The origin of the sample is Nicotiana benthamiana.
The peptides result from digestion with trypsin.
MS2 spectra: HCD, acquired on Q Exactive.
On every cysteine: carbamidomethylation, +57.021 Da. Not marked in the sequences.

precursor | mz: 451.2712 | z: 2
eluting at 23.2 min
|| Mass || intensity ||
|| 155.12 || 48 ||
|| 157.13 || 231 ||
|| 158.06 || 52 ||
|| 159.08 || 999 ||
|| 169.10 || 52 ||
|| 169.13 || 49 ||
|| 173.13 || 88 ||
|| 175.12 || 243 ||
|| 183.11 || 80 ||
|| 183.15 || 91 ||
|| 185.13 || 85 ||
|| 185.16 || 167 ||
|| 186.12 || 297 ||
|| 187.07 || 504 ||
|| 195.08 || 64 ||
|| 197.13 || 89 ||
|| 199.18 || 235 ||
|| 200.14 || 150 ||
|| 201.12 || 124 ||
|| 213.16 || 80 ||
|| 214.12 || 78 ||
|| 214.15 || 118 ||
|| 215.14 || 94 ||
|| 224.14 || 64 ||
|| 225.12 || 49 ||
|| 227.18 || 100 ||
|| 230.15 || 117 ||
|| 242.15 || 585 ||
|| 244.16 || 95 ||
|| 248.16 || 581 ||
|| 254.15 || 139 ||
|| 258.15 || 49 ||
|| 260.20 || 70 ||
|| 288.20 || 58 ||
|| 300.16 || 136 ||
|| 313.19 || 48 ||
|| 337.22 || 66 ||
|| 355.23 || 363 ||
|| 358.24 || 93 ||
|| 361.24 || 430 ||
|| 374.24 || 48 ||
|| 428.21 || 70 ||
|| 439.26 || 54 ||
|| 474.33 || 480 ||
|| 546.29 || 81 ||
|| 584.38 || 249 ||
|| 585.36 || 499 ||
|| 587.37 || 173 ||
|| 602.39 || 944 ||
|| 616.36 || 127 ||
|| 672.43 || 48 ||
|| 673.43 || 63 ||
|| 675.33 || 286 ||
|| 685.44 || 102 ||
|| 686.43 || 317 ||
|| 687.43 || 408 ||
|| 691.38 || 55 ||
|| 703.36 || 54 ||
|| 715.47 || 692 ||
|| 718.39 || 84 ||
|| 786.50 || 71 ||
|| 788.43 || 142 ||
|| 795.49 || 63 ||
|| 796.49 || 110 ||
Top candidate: DAIQIITK
ID confidence: 99%
Modified residues: none
Monoisotopic mass: 900.5280 Da
Matched intensity: 63%
Bond coverage: 5 of 7
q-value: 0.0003
Order not fixed by the main ion series: D1-A2, T7-K8
Identified fragments:
int. AI-CO 157.13
a2 159.08
int. AI 185.13
b2 187.07
int. IT-H2O 197.13
int. II-CO 199.18
int. IQ-CO 214.15
int. IT 215.14
int. II 227.18
y2-H2O 230.15
int. IQ 242.15
y2 248.16
b3 300.16
int. AIQ 313.19
int. IQI 355.23
y6^2+ 358.24
y3 361.24
b4 428.21
y4 474.33
y5-H2O 584.38
y5-NH3 585.36
y5 602.39
y6 715.47